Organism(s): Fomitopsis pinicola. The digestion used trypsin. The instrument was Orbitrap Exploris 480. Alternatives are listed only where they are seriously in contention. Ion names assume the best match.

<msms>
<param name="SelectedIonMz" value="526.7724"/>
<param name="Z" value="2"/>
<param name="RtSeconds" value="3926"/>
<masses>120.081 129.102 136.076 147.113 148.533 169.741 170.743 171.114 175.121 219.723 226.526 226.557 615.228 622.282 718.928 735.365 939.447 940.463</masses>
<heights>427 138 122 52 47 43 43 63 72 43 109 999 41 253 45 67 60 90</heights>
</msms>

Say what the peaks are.
y1 175.121
y5 622.282
y6 735.365
y8 939.447
b2 171.114
F immonium 120.081

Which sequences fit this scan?
LGFIGVMC(+57.02)R [99%]

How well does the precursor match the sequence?
Referenced to the computed m/z of 526.7726, the error is -0.4 ppm.

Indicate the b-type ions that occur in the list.
b2.